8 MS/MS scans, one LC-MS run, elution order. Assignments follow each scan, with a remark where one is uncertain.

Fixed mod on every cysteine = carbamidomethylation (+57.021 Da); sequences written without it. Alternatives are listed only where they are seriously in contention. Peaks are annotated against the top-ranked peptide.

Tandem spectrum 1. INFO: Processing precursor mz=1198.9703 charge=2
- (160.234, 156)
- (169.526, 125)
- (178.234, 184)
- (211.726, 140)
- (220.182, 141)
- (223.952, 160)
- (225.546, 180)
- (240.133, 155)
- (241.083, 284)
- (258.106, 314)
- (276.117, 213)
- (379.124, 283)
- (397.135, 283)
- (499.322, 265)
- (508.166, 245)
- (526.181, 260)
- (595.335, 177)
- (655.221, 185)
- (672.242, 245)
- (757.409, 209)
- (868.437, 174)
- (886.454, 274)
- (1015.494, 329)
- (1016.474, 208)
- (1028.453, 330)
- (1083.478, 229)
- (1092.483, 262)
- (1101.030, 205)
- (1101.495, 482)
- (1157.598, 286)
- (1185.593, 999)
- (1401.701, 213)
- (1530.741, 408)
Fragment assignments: 1185.593 -> b10, 1015.494 -> b8, 258.106 -> y2-H2O, 1157.598 -> a10, 886.454 -> b7, 499.322 -> b4, 276.117 -> y2, 757.409 -> b6, 868.437 -> b7-H2O
Call: KLEKEEEEGISQES[Phospho]S[Phospho]EEEQ
Estimated confidence: 0.45
Other possibilities: KLEKEEEEGIS[Phospho]QES[Phospho]SEEEQ, 0.20; KLEKEEEEGIS[Phospho]QESS[Phospho]EEEQ, 0.20

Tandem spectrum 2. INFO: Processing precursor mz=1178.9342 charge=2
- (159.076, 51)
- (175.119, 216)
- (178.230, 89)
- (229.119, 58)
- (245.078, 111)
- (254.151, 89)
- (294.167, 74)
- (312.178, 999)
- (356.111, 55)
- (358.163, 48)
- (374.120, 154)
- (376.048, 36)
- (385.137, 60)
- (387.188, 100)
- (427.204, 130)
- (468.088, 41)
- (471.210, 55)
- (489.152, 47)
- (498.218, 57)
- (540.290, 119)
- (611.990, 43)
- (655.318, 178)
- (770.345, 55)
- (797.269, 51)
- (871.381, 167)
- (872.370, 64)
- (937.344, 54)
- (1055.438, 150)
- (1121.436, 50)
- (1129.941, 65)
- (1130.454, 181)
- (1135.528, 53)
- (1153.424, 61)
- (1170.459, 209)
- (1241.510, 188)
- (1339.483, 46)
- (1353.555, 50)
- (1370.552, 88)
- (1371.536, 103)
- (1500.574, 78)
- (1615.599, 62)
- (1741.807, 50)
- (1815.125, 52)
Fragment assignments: 312.178 -> y2, 175.119 -> y1, 1170.459 -> y10-H3PO4, 1241.510 -> y11-H3PO4, 655.318 -> y5, 871.381 -> y7, 374.120 -> internal DEE, 1055.438 -> y9-H3PO4, 427.204 -> y3, 540.290 -> y4, 245.078 -> internal DE, 387.188 -> b4, 254.151 -> b3-H2O, 1370.552 -> y12-H3PO4, 294.167 -> y2-H2O, 1129.941 -> precursor-H3PO4(2+), 1153.424 -> y9, 229.119 -> internal LD, 498.218 -> b5-H2O, 770.345 -> y6, 356.111 -> internal DEE-H2O, 159.076 -> b2, 358.163 -> internal LDE, 1339.483 -> y11
Call: GTLDEEDEEADS[Phospho]DTDDIDHR
Estimated confidence: 0.98
Other possibilities: none
Modifications: phosphorylation on S12
Calculated mass: 2355.8500 Da
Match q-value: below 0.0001
Order taken from the database: G1-T2, L3-D4, E5-E9, A10-D11, S12-D13

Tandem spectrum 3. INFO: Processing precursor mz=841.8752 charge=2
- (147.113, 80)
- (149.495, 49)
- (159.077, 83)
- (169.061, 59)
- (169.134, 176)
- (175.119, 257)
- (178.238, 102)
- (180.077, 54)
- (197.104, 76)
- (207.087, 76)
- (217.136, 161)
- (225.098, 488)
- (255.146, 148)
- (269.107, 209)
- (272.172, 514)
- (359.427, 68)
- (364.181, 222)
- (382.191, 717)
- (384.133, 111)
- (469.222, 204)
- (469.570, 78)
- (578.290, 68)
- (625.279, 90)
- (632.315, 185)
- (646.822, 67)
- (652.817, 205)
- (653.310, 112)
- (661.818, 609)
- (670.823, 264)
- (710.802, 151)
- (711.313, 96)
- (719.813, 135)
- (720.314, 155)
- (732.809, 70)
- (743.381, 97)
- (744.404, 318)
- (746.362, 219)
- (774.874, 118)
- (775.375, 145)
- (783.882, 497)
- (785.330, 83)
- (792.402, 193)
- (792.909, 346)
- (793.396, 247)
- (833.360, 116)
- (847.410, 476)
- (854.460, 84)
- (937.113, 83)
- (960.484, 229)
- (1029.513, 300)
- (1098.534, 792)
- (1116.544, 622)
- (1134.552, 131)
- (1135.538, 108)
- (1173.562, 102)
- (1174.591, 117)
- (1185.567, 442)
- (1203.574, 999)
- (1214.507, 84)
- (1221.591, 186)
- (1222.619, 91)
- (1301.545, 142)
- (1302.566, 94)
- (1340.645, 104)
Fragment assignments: 1203.574 -> y11-H3PO4, 382.191 -> b3, 1116.544 -> y10-H3PO4, 272.172 -> y2, 225.098 -> internal HS, 847.410 -> y7, 1029.513 -> y9-H3PO4, 670.823 -> y12-H3PO4(2+), 175.119 -> y1, 960.484 -> y8, 364.181 -> b3-H2O, 746.362 -> y6, 269.107 -> internal MH, 469.222 -> b4, 632.315 -> y5, 217.136 -> a2, 720.314 -> y12(2+) iso1, 710.802 -> y12-H2O(2+), 255.146 -> y2-NH3, 1301.545 -> y11, 719.813 -> y12(2+), 833.360 -> precursor-NH3(2+), 1340.645 -> y12-H3PO4, 625.279 -> b6-H3PO4, 1214.507 -> y10, 785.330 -> y13(2+), 197.104 -> internal HS-CO, 207.087 -> internal HS-H2O
Call: LMHSSS[Phospho]LTNSCIPR
Estimated confidence: 0.95
Other possibilities: none
Modifications: phosphorylation on S6
Calculated mass: 1681.7317 Da
Order taken from the database: S5-S6, S10-I12

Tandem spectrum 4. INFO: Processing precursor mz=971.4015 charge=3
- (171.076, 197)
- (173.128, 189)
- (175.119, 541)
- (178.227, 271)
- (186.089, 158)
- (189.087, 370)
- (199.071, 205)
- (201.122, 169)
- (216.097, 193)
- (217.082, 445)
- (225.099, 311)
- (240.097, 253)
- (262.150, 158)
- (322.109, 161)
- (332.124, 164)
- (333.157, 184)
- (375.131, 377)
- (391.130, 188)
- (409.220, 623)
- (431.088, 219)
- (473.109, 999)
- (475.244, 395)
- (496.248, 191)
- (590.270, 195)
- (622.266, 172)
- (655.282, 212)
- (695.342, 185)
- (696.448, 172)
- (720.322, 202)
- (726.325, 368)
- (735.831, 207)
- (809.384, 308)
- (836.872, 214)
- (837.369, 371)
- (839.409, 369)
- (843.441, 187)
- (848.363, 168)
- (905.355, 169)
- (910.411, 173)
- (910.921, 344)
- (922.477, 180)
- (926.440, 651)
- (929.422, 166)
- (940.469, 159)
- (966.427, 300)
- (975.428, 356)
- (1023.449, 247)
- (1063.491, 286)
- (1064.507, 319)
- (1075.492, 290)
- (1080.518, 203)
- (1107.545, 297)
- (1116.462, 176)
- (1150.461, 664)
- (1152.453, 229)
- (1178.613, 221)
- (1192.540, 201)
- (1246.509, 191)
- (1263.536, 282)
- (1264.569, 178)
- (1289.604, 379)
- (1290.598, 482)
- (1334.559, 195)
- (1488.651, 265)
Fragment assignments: 926.440 -> y8, 409.220 -> y3, 175.119 -> y1, 1290.598 -> y11 iso1, 217.082 -> b2, 1289.604 -> y11, 837.369 -> y15-H3PO4(2+) iso1, 189.087 -> a2, 839.409 -> y7, 726.325 -> y6, 910.921 -> y16-H3PO4(2+) iso1, 1063.491 -> y9, 836.872 -> y15-H3PO4(2+), 655.282 -> y5, 199.071 -> b2-H2O, 1192.540 -> y10, 333.157 -> internal FGQ, 910.411 -> y16-H3PO4(2+), 322.109 -> internal SSM[Oxidation], 262.150 -> y2
Call: SEQSSM[Oxidation]SIEFGQES[Phospho]PEHSLAMDFSR
Estimated confidence: 0.99
Other possibilities: none
Modifications: oxidation on M6 and phosphorylation on S14
Calculated mass: 2911.1678 Da
Order taken from the database: S1-E2, Q3-S14, M21-D22

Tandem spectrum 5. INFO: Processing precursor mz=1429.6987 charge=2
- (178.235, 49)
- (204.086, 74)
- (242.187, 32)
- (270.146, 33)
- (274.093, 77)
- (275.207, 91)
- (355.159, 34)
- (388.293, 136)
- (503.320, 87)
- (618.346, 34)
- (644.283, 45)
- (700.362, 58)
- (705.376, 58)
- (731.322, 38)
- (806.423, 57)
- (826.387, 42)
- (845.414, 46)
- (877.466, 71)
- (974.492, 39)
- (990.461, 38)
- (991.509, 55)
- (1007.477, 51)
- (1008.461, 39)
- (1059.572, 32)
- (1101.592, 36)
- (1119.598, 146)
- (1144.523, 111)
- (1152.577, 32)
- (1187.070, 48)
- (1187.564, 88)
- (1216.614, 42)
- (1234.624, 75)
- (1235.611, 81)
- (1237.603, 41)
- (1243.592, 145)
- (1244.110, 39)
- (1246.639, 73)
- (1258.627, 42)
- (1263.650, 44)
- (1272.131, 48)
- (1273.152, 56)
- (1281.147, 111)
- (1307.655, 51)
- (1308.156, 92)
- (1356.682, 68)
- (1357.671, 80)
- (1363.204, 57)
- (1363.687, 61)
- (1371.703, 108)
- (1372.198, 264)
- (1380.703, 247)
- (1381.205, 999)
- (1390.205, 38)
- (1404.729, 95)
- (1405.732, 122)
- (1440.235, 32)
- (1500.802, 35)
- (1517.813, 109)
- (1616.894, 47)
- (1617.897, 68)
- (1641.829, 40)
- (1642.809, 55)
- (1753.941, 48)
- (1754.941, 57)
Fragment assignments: 1380.703 -> precursor-H3PO4(2+), 1119.598 -> y10, 1243.592 -> b12-H3PO4, 388.293 -> y3, 1405.732 -> y13 iso1, 1144.523 -> b11-H3PO4, 1517.813 -> y14, 1404.729 -> y13, 1308.156 -> b25-H3PO4(2+) iso1, 275.207 -> y2, 1187.564 -> b23-H3PO4(2+) iso1, 503.320 -> y4, 1234.624 -> y11, 877.466 -> y8, 1617.897 -> y15 iso1, 1356.682 -> b13-H3PO4, 705.376 -> y6, 1754.941 -> y16 iso1, 806.423 -> y7, 991.509 -> y9, 1307.655 -> b25-H3PO4(2+), 1007.477 -> b10-H3PO4, 1753.941 -> y16, 1187.070 -> b23-H3PO4(2+), 1616.894 -> y15, 644.283 -> b7-H2O, 1216.614 -> y11-H2O, 731.322 -> b8-H3PO4, 1101.592 -> y10-H2O, 1500.802 -> y14-NH3, 618.346 -> y5, 270.146 -> b3-H2O, 242.187 -> internal IK
Call: SLSTSGES[Phospho]LYHVLGLDKNATSDDIKK
Estimated confidence: 0.30
Other possibilities: SLS[Phospho]TSGESLYHVLGLDKNATSDDIKK, 0.20; SLSTS[Phospho]GESLYHVLGLDKNATSDDIKK, 0.20; S[Phospho]LSTSGESLYHVLGLDKNATSDDIKK, 0.20

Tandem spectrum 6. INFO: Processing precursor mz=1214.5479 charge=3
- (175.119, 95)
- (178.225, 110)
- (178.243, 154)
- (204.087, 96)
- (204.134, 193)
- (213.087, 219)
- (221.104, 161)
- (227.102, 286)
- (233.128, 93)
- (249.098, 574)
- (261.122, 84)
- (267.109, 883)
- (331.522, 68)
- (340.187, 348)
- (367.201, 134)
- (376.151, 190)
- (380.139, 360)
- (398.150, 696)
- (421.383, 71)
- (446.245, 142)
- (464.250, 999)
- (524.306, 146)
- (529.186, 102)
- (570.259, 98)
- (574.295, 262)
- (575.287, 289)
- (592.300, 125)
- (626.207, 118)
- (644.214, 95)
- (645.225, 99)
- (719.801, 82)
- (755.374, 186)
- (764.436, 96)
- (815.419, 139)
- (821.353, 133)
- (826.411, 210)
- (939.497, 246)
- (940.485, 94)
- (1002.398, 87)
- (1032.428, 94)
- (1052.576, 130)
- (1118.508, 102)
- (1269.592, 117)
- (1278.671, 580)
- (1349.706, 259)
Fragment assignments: 464.250 -> y4, 267.109 -> b2, 398.150 -> b3, 1278.671 -> y11, 249.098 -> b2-H2O, 380.139 -> b3-H2O, 340.187 -> internal PEI, 575.287 -> y5-NH3, 227.102 -> internal PE, 1349.706 -> y12, 939.497 -> y8, 213.087 -> internal PD, 826.411 -> y7, 204.134 -> y2, 376.151 -> internal PDY, 755.374 -> y6, 524.306 -> internal PEIIA, 367.201 -> y3, 1052.576 -> y9, 592.300 -> y5, 626.207 -> b5-H2O, 529.186 -> b4, 1118.508 -> y19(2+), 644.214 -> b5, 233.128 -> internal PY-CO, 1002.398 -> b9, 261.122 -> internal PY
Call: EHMMDGVTTRTFCGT[Phospho]PDYIAPEIIAYQPYGK
Estimated confidence: 0.75
Other possibilities: EHMMDGVTTRT[Phospho]FCGTPDYIAPEIIAYQPYGK, 0.10; EHMMDGVT[Phospho]TRTFCGTPDYIAPEIIAYQPYGK, 0.05

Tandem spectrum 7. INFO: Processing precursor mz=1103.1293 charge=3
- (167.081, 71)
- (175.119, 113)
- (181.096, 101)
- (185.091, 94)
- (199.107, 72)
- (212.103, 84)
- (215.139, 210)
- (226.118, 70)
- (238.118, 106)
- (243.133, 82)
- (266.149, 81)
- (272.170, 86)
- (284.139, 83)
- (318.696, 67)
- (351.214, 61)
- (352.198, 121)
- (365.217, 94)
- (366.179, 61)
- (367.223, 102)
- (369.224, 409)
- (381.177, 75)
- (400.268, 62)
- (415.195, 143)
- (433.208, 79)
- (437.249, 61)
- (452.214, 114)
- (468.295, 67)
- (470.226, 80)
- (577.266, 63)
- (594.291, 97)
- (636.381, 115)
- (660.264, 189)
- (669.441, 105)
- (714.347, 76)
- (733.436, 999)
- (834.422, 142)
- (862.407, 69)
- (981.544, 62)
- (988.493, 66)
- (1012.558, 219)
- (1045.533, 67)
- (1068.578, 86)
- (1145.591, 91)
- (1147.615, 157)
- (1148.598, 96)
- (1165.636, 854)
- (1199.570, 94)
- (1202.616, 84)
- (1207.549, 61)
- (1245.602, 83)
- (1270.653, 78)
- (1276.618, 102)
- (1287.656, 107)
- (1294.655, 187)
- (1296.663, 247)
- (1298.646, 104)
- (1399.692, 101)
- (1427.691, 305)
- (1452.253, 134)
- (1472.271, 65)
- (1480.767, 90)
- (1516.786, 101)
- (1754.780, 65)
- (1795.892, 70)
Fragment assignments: 1012.558 -> y9, 175.119 -> y1, 669.441 -> y6, 272.170 -> y2, 1754.780 -> y15, 400.268 -> y3
Call: SMSSSPWMPQDGFDPSDY[Phospho]AEPMDAVVKPR
Estimated confidence: 0.25
Other possibilities: SMSSSPWMPQDGFDPS[Phospho]DYAEPMDAVVKPR, 0.10; S[Phospho]MSSSPWMPQDGFDPSDYAEPMDAVVKPR, 0.10; SMSSS[Phospho]PWMPQDGFDPSDYAEPMDAVVKPR, 0.05

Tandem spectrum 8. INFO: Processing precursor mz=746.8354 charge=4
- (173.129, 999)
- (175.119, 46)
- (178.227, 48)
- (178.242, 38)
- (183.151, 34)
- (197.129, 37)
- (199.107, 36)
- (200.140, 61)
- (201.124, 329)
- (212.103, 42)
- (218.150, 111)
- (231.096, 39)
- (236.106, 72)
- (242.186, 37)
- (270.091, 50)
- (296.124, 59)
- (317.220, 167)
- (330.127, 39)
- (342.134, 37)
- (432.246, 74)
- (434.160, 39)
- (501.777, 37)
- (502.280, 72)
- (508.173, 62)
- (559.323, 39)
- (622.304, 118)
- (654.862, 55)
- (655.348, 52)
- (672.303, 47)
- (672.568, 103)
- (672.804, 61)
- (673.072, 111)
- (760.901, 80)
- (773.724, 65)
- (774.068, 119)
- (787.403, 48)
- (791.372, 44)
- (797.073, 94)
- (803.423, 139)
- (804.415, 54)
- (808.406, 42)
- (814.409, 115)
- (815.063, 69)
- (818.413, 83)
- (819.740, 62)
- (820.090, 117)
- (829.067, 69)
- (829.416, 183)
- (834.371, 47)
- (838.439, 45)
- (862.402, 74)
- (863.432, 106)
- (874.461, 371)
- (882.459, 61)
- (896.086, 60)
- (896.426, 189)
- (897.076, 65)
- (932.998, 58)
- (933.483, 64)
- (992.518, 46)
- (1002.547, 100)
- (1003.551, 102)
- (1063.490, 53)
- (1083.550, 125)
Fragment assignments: 173.129 -> a2, 874.461 -> y8, 201.124 -> b2, 317.220 -> y3, 803.423 -> y7, 218.150 -> y2, 1003.551 -> y9 iso1, 1002.547 -> y9, 818.413 -> y14(2+), 760.901 -> y13(2+), 432.246 -> y4, 773.724 -> y20(3+), 882.459 -> y15(2+), 200.140 -> y2-H2O, 932.998 -> y16(2+), 501.777 -> y9(2+), 242.186 -> internal LK
Call: SLMS[Phospho]S[Phospho]PEDLTKDFEELKAEEIDVAK
Estimated confidence: 0.80
Other possibilities: SLMSS[Phospho]PEDLT[Phospho]KDFEELKAEEIDVAK, 0.10

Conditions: Sample from Mus musculus. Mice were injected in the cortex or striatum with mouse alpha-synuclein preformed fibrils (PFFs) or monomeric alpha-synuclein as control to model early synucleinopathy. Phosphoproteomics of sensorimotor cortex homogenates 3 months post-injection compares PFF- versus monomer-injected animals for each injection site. The enzyme used for digestion was trypsin. Fragmentation by HCD; spectra measured on Orbitrap Fusion Lumos.